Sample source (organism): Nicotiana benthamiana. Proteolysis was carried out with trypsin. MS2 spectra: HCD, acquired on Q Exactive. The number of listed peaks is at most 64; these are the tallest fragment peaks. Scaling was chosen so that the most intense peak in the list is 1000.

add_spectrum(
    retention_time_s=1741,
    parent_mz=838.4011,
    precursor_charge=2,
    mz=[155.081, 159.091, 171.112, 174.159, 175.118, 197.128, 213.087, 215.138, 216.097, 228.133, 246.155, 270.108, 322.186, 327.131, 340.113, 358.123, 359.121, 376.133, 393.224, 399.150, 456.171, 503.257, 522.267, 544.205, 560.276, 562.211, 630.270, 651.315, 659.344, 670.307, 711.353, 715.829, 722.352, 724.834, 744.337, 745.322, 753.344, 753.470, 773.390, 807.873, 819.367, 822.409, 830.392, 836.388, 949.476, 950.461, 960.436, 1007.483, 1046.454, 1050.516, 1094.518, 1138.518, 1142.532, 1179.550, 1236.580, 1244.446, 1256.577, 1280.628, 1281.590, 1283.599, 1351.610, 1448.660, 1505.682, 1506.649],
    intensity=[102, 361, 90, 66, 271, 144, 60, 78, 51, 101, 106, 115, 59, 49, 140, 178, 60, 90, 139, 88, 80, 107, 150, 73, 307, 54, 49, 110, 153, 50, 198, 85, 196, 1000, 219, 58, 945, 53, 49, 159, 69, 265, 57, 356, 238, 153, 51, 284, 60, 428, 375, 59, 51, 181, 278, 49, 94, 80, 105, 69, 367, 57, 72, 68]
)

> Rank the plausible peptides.
AVGPN(deam)GETLNAEEAFR
Conf.: secure

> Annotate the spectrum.
| m/z | ion |
|---|---|
| 155.081 | int(GP) |
| 171.112 | b2 |
| 175.118 | y1 |
| 197.128 | int(TL-H2O) |
| 213.087 | int(PN(deam)) |
| 215.138 | int(TL) |
| 228.133 | b3 |
| 270.108 | int(GPN(deam)) |
| 322.186 | y2 |
| 327.131 | int(GPN(deam)G) |
| 393.224 | y3 |
| 399.150 | int(PN(deam)GE) |
| 522.267 | y4 |
| 651.315 | y5 |
| 715.829 | y13-H2O++ |
| 722.352 | y6 |
| 724.834 | y13++ |
| 744.337 | y14-H2O++ |
| 753.344 | y14++ |
| 819.367 | y7-NH3 |
| 836.388 | y7 |
| 949.476 | y8 |
| 1007.483 | b11-H2O |
| 1050.516 | y9 |
| 1179.550 | y10 |
| 1236.580 | y11 |
| 1351.610 | y12 |
| 1448.660 | y13 |
| 1505.682 | y14 |

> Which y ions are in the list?
y1, y2, y3, y4, y5, y6, y7, y8, y9, y10, y11, y12, y13 and y14.